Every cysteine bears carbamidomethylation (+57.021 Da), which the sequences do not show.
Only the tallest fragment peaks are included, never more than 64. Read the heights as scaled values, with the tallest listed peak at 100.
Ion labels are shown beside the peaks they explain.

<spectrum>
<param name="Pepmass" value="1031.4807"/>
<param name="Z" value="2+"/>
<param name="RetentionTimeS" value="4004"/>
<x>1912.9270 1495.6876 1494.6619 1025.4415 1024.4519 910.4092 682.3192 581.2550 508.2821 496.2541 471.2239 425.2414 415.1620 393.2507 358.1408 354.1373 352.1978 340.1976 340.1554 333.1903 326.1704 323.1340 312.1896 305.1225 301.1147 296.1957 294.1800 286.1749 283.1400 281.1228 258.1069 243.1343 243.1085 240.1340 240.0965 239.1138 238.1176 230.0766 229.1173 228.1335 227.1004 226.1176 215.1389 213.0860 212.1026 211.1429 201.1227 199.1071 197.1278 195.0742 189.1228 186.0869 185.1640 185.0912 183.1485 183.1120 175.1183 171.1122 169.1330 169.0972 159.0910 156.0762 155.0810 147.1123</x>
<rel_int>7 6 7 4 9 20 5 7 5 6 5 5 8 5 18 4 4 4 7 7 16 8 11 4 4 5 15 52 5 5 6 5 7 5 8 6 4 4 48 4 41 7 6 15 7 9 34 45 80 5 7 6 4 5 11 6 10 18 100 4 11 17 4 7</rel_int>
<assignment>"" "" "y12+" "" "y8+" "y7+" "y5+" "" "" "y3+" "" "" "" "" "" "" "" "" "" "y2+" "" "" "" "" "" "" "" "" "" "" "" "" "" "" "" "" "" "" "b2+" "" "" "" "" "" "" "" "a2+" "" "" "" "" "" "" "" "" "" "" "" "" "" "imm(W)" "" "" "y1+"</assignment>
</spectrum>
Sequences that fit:
#1 VEIPEPEMINPMADYWK (90%)
Molecular formula: C94H140N20O28S2 | Calculated monoisotopic mass: 2060.9587 Da | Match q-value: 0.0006 | Residues the ladder does not order: V1-E2, I3-E5, P6-I9, P11-M12, A13-D14

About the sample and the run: The proteins were cleaved with trypsin. Fragmentation by HCD.